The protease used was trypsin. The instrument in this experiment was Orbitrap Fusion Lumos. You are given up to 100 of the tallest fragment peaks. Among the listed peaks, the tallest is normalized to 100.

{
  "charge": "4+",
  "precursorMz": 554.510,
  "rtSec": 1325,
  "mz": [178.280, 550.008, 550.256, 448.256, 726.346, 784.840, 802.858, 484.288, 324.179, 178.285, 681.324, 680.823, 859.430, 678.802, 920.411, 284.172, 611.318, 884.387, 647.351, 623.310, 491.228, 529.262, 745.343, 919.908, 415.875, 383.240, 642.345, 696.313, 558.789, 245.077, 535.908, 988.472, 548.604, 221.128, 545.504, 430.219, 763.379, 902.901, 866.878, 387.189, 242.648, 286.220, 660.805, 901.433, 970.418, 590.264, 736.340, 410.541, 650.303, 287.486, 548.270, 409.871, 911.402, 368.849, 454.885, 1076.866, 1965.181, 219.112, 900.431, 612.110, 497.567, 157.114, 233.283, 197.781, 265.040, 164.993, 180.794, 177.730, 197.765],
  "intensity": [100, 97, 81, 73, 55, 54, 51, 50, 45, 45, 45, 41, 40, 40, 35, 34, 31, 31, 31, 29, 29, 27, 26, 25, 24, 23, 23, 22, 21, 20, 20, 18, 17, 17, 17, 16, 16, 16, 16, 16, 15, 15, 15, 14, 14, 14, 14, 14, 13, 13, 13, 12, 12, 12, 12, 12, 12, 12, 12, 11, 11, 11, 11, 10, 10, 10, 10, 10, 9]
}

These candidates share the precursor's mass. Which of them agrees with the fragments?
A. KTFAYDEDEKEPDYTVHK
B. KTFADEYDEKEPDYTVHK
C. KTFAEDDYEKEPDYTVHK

The peptide is KTFAYDEDEKEPDYTVHK (A).

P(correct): 99%
Ion assignments:
284.17 y2
383.24 y3
484.29 y4
242.65 y4++
647.35 y5
324.18 y5++
859.43 y7
430.22 y7++
988.47 y8
558.79 y9++
623.31 y10++
415.88 y10+++
680.82 y11++
745.34 y12++
802.86 y13++
884.39 y14++
919.91 y15++
696.31 y17+++
448.26 b4
611.32 b5
726.35 b6
970.42 b8
678.80 b11++
784.84 b13++
736.34 y12-H2O++
911.40 y15-NH3++
550.01 p-H2O++++
550.26 p-NH3++++
219.11 int. FA
245.08 int. DE
387.19 int. EKE
681.32 y11++ M+1
920.41 y15++ M+1